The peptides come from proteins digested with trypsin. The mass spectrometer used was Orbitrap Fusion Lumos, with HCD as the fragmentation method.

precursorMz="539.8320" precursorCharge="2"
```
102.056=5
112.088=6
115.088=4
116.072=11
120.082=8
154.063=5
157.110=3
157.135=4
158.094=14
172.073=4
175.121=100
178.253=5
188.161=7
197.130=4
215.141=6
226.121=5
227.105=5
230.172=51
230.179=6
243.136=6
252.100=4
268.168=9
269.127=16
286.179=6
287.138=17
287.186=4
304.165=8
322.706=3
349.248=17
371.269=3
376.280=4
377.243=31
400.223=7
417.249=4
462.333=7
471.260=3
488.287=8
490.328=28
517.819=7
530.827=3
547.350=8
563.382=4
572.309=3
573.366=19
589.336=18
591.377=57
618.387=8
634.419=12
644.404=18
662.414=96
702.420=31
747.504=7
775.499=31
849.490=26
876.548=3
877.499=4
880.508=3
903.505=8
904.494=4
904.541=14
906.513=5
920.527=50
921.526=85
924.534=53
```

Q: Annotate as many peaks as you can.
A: 175.12 (y1 +R), 304.17 (y2 +E), 417.25 (y3 +I), 488.29 (y4 +A), 589.34 (y5 +T), 702.42 (y6 +L), 377.24 (b1 +(tmt)-F), 490.33 (b2 +L), 591.38 (b3 +T), 662.41 (b4 +A), 775.50 (b5 +I), 904.54 (b6 +E), 157.11 (y1-H2O), 158.09 (y1-NH3), 287.14 (y2-NH3), 400.22 (y3-NH3), 471.26 (y4-NH3), 572.31 (y5-NH3), 573.37 (b3-H2O), 644.40 (b4-H2O), 349.25 (a1), 462.33 (a2), 563.38 (a3), 634.42 (a4), 747.50 (a5), 876.55 (a6), 530.83 (p-H2O^2), 197.13 (LT-H2O internal), 215.14 (LT internal), 243.14 (IE internal), 268.17 (LTA-H2O internal), 286.18 (LTA internal), 102.06 (imm E), 112.09 (imm R-NH3), 120.08 (imm F), 230.17 (cleaved tag)

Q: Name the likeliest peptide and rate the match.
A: (tmt)-FLTAIER (almost certain)

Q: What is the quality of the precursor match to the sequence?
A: Computed m/z 539.8265, giving +10.1 ppm error.

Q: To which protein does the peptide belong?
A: Carbamoyl phosphate synthase large chain (carB, B8FT10), residues 464 to 470.